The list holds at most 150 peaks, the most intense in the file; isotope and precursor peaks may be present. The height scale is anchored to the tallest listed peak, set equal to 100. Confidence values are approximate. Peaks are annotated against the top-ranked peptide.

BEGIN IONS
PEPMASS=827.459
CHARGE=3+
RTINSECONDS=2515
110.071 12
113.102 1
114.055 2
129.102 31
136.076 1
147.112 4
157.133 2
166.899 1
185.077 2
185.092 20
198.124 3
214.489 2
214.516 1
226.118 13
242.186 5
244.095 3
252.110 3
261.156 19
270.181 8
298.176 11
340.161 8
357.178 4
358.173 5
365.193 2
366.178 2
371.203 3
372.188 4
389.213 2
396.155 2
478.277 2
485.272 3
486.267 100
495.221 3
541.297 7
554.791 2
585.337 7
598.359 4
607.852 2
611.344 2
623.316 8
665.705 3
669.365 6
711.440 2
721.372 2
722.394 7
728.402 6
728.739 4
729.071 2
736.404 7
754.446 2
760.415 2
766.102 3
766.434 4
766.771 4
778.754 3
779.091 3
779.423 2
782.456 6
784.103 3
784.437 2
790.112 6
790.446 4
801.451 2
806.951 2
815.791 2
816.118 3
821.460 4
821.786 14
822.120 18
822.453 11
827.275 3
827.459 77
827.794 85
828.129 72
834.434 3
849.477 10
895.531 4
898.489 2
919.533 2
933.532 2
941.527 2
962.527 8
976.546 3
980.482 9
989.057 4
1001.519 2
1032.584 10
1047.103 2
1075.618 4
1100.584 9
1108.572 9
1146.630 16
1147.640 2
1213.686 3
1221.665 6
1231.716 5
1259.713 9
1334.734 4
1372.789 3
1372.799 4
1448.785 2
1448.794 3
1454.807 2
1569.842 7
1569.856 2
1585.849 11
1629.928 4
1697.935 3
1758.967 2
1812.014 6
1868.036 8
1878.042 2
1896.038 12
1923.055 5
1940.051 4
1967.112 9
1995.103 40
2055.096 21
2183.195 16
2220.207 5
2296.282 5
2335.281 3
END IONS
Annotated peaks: 147.112: y1 +K; 261.156: y2 +N; 389.213: y3 +Q; 486.267: y4 +P; 585.337: y5 +V; 722.394: y6 +H; 980.482: y8 +EE; 1108.572: y9 +K; 554.791: y9^2+; 1221.665: y10 +L; 1334.734: y11 +L; 1448.785: y12 +N; 1585.849: y13 +H; 1812.014: y15 +LI; 1940.051: y16 +Q; 2055.096: y17 +D; 2183.195: y18 +K; 728.402: y18^3+; 2296.282: y19 +L; 766.102: y19^3+; 114.055: b1 +[Acetyl]-A; 185.092: b2 +A; 298.176: b3 +L; 541.297: b5 +KD; 669.365: b6 +Q; 895.531: b8 +LI; 1032.584: b9 +H; 1146.630: b10 +N; 1259.713: b11 +L; 1372.799: b12 +L; 1629.928: b14 +KE; 1758.967: b15 +E; 1896.038: b16 +H; 1995.103: b17 +V; 2220.207: b19 +PQ; 129.102: y1-H2O; 371.203: y3-H2O; 372.188: y3-NH3; 1923.055: y16-NH3; 806.951: b14-NH3^2+; 1878.042: b16-H2O; 989.057: b17-H2O^2+; 270.181: a3; 1231.716: a11; 1868.036: a16; 1967.112: a17; 821.460: precursor-H2O^3+; 821.786: precursor-NH3^3+; 827.459: precursor^3+; 198.124: PQ-CO internal; 226.118: PQ internal; 242.186: LK internal; 244.095: DQ internal; 252.110: HN internal; 340.161: PQN internal; 357.178: DQL internal; 365.193: IHN internal; 366.178: EHV internal; 396.155: EEH internal; 478.277: LIHN internal; 485.272: LKDQ internal; 495.221: EEHV internal; 110.071: immonium H; 728.739: y18^3+ 13C; 729.071: y18^3+ 13C2; 766.434: y19^3+ 13C; 766.771: y19^3+ 13C2; 822.120: precursor-NH3^3+ 13C; 822.453: precursor-NH3^3+ 13C2; 827.794: precursor^3+ 13C; 828.129: precursor^3+ 13C2; 1147.640: b10 13C
Hits: {"[Acetyl]-AALKDQLIHNLLKEEHVPQNK": "99%"}
Bonds covered: 19 of 20
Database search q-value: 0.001
Measured neutral mass: 2479.355 Da
Residues the ladder does not order: none

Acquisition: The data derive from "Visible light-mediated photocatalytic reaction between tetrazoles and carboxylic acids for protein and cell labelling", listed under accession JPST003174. Recorded for this sample: material: aldolase protein. Protease: trypsin. Frag. method: HCD.